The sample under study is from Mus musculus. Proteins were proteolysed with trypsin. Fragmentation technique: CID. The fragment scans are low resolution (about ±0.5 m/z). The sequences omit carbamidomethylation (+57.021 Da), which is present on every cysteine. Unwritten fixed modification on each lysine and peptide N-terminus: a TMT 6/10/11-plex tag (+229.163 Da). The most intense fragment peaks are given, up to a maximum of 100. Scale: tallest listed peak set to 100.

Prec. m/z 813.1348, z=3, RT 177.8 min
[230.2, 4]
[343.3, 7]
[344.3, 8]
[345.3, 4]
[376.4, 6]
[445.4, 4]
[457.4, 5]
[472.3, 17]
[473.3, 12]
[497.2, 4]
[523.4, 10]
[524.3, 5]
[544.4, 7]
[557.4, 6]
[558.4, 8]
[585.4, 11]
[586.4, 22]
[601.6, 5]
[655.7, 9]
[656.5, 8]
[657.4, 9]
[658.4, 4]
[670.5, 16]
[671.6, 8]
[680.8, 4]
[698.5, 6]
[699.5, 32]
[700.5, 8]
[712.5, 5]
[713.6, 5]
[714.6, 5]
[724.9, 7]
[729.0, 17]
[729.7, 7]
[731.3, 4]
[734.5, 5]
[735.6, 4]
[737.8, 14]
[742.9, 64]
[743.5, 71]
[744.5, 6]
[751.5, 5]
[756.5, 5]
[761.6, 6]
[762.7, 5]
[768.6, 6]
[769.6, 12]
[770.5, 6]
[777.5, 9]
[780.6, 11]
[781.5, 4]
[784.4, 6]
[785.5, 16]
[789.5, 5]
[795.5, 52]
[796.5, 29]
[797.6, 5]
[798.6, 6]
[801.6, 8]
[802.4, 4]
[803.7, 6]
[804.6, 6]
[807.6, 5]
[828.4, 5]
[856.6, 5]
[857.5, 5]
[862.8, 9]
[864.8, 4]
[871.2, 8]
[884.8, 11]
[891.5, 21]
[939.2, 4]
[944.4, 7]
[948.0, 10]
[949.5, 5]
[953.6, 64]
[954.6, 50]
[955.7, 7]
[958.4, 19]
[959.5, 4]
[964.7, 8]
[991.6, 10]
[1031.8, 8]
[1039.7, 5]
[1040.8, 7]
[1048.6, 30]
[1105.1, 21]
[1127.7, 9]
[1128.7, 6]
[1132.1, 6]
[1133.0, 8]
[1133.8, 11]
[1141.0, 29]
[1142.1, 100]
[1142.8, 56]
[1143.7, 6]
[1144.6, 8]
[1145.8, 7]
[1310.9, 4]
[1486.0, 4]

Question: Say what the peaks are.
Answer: 343.3: b(1), 376.4: y(1), 457.4: b(2), 523.4: y(2), 524.3: y(2) M+1, 544.4: b(3), 657.4: b(4), 658.4: b(4) M+1, 670.5: y(3), 671.6: y(3) M+1, 699.5: y(13)+++, 714.6: b(5), 737.8: y(7)++, 742.9: b(9)++, 801.6: b(6), 856.6: y(4), 862.8: y(9)++, 884.8: b(11)++, 891.5: y(10)++, 948.0: y(11)++, 953.6: y(5), 958.4: b(12)++, 964.7: b(7), 1031.8: b(13)++, 1127.7: b(8), 1128.7: b(8) M+1, 1310.9: y(6)

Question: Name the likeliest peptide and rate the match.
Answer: LNSIGSYYKPWFFK (high)